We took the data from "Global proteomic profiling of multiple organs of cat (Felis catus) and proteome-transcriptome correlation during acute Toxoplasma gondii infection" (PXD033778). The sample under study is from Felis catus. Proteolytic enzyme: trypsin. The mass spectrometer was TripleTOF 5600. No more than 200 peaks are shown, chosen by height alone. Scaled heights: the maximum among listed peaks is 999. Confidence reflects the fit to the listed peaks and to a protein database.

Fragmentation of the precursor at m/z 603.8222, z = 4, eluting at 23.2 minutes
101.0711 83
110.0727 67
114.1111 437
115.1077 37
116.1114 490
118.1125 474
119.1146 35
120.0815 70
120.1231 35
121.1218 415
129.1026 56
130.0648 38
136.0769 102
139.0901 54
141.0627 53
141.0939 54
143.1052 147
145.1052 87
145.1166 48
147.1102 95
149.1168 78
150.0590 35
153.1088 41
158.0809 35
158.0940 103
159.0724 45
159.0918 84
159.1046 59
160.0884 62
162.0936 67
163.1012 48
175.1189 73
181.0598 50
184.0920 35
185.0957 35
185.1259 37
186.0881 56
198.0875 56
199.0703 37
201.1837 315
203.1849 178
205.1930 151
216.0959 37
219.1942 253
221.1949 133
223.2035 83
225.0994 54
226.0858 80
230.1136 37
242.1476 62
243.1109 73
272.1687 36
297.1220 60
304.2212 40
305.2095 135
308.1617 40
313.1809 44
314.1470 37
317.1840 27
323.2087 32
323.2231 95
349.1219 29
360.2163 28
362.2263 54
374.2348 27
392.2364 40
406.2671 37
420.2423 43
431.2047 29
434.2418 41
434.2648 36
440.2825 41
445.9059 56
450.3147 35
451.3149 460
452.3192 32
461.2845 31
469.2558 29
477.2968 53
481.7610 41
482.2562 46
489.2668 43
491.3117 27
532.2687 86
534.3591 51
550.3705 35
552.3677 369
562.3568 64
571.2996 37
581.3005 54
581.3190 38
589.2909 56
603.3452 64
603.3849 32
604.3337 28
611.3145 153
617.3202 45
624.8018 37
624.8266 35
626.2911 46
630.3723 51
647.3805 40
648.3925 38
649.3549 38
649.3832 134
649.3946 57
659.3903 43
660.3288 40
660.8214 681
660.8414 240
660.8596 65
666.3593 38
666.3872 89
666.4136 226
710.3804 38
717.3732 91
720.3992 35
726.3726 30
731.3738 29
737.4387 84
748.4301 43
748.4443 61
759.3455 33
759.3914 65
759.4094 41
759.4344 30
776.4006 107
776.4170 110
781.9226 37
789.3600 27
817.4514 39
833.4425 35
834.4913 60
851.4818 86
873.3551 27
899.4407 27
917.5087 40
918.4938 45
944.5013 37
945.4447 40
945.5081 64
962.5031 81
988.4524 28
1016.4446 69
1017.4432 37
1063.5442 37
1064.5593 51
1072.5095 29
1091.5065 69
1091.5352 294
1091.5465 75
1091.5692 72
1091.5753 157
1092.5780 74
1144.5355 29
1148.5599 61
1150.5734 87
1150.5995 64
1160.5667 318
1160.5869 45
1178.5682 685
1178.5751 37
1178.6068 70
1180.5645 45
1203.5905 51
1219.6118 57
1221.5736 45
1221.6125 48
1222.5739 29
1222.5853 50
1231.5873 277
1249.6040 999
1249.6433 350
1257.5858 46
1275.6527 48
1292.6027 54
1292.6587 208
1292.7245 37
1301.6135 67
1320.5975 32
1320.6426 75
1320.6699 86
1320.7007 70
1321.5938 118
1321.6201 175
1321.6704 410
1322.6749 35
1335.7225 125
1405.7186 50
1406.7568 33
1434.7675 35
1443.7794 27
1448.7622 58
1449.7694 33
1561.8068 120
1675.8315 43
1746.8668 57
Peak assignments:
451.3149 → y1 +K(itraq8)
552.3677 → y2 +T
666.4136 → y3 +N
737.4387 → y4 +A
851.4818 → y5 +N
362.2263 → b1 +(itraq8)-G
647.3805 → b3 +RE
776.4170 → b4 +E
962.5031 → b5 +W
481.7610 → b5^2+
1091.5465 → b6 +E
1178.5682 → b7 +S
1249.6040 → b8 +A
1320.6426 → b9 +A
660.8214 → b9^2+
717.3732 → b10^2+ +L
1561.8068 → b11 +Q
1675.8315 → b12 +N
1746.8668 → b13 +A
534.3591 → y2-H2O
648.3925 → y3-H2O
649.3832 → y3-NH3
360.2163 → y4-H2O^2+
759.3914 → b4-NH3
944.5013 → b5-H2O
1160.5667 → b7-H2O
1231.5873 → b8-H2O
1063.5442 → a6
1150.5734 → a7
1221.6125 → a8
185.1259 → internal AL
186.0881 → internal NA
198.0875 → internal NT-H2O
216.0959 → internal NT
230.1136 → internal SAA
242.1476 → internal LQ
314.1470 → internal QNA
101.0711 → Imm-Q
159.0918 → Imm-W
305.2095 → whole tag
114.1111 → tag reporter
115.1077 → tag reporter
116.1114 → tag reporter
118.1125 → tag reporter
119.1146 → tag reporter
121.1218 → tag reporter
452.3192 → y1 13C
Interpretation: (itraq8)-GREEWESAALQNANTK(itraq8), probability 99%
Modifications: an iTRAQ 8-plex tag on the N-terminus and an iTRAQ 8-plex tag on K16; Monoisotopic mass: 2411.2655 Da; Mass error: -2.4 ppm; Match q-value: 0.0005; Taxon: Felis catus; Observed mass: 2411.260 Da